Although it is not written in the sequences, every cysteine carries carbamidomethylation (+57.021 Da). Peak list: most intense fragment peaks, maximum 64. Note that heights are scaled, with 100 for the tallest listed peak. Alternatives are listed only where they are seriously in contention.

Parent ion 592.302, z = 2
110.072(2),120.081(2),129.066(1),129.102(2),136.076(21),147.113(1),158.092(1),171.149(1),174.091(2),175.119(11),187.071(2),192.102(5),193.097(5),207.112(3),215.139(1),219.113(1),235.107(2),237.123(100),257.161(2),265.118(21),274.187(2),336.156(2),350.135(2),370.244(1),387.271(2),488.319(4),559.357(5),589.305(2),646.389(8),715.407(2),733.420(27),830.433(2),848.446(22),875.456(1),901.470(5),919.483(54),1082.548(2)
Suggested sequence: TYADSSATLVR
Probability correct: 99%
Competing matches: none
Cleavages seen: 10 of 10; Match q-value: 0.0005; Source protein: Uncharacterized protein LOC118278980 (LOC118278980, A0A9R0ERQ8); Location: 49-59; Precursor neutral mass: 1182.589 Da
Peaks accounted for:
a2: 237.12
y9: 919.48
y7: 733.42
y8: 848.45
immonium Y: 136.08
b2: 265.12
y1: 175.12
y6: 646.39
y5: 559.36
y9-18: 901.47
y4: 488.32
internal YA-28: 207.11
y8-18: 830.43
y2: 274.19
internal YA: 235.11
b3: 336.16
y3: 387.27
y2-17: 257.16
internal AD: 187.07
internal YAD: 350.14
y10: 1082.55
y7-18: 715.41
y3-17: 370.24
y1-17: 158.09
internal TL: 215.14

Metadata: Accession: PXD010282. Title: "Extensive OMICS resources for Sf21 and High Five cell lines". The study covers Spodoptera frugiperda and Trichoplusia ni. Sample conditions: strain: Sf21; material: cells; extract: tryptic peptides, high pH reversed-phase prefractionated; method: MaxQuant Andromeda peak list, HCD FTMS. Protease used: trypsin. Charge deconvolution was applied to those fragments whose charge was readable.